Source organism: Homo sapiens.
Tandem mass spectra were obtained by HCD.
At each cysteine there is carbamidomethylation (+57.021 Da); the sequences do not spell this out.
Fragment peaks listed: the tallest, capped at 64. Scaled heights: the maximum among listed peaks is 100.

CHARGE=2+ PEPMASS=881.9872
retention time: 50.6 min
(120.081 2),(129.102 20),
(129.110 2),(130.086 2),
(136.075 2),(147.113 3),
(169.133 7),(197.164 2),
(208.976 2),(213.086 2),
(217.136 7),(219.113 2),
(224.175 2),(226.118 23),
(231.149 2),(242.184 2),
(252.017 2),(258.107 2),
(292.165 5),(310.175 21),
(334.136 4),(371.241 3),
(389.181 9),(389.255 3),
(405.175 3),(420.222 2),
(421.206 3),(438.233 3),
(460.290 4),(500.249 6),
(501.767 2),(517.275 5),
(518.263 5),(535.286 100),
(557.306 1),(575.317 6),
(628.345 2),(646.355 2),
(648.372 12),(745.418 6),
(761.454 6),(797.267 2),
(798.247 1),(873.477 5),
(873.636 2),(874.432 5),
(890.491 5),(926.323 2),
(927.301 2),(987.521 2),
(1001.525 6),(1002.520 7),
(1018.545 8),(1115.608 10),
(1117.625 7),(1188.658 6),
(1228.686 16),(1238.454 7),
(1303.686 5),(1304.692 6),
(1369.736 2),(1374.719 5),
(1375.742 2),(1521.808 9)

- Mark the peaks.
  m/z 120.081: imm(F)
m/z 129.102: y1-H2O
m/z 130.086: y1-NH3
m/z 136.075: imm(Y)
m/z 147.113: y1
m/z 219.113: internal FA
m/z 224.175: b2-H2O
m/z 226.118: internal PQ
m/z 242.184: b2
m/z 258.107: internal QE
m/z 292.165: y2-H2O
m/z 310.175: y2
m/z 334.136: internal FAD
m/z 371.241: b3-H2O
m/z 389.181: internal PQY
m/z 389.255: b3
m/z 405.175: internal FADA
m/z 420.222: y3-H2O
m/z 421.206: y3-NH3
m/z 438.233: y3
m/z 460.290: b4
m/z 501.767: b9 2+
m/z 517.275: y4-H2O
m/z 518.263: y4-NH3
m/z 535.286: y4
m/z 557.306: b5-H2O
m/z 575.317: b5
m/z 628.345: b6-H2O
m/z 646.355: b6
m/z 648.372: y5
m/z 745.418: b7
m/z 761.454: y6
m/z 873.477: b8
m/z 890.491: y7
m/z 1001.525: y8-NH3
m/z 1002.520: b9
m/z 1018.545: y8
m/z 1115.608: b10
m/z 1117.625: y9
m/z 1188.658: y10
m/z 1228.686: b11
m/z 1303.686: y11
m/z 1304.692: y11 isotope
m/z 1374.719: y12
m/z 1521.808: y13

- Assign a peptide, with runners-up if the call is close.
  KLFADAVQELLPQYK (high)

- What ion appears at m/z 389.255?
  m/z 389.255: b3, the first 3 residues (KLF), charge 1+.

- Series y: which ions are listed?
  y1, y2, y3, y4, y5, y6, y7, y8, y9, y10, y11, y12 and y13.